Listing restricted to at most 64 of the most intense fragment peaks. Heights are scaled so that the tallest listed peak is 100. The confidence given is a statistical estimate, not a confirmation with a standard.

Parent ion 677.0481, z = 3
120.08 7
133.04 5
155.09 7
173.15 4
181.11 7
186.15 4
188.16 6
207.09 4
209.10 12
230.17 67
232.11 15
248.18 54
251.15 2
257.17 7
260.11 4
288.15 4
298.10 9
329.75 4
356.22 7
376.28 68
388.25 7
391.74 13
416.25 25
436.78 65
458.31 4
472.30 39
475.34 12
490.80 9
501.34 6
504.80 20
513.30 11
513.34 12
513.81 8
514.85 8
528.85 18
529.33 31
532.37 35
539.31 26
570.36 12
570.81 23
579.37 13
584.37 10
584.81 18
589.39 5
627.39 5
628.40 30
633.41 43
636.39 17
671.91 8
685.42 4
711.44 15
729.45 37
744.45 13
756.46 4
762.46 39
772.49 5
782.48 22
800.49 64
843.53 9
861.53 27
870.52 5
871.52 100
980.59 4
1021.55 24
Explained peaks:
mz,ion
133.04,Imm-C(cam)
181.11,AH-28 internal
209.10,AH internal
230.17,intact tag
232.11,C(cam)V-28 internal
260.11,C(cam)V internal
298.10,HC(cam) internal
376.28,y1
388.25,a1
416.25,b1
475.34,y2
501.34,a2
504.80,b7^2
529.33,b2
532.37,y3
584.81,b8^2
628.40,b3
633.41,y4
711.44,b4-18
729.45,b4
744.45,y5-18
762.46,y5
772.49,a5
782.48,b5-18
800.49,b5
843.53,a6
861.53,y6
871.52,b6
1021.55,y7
Hits:
1) (tmt)-WIVTAAHC(cam)VETGVK(tmt), probability 99%
Mods: a TMT 6/10/11-plex tag on the N-terminus, carbamidomethylation on C8 and a TMT 6/10/11-plex tag on K14
Precursor mass error: -0.4 ppm
Bond coverage: 13 of 13
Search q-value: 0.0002
Precursor neutral mass: 2028.122 Da

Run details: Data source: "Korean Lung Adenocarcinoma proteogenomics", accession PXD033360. The specimen is from Homo sapiens. The sample: material: lung tissue; clinical group: never-smoker lung adenocarcinoma without EGFR or ALK alteration; extract: tryptic peptides, high-pH reversed-phase fraction, global proteome; fraction: 21. Digestion enzyme: trypsin. The peptide ions were fragmented by HCD; the mass spectrometer was Q Exactive.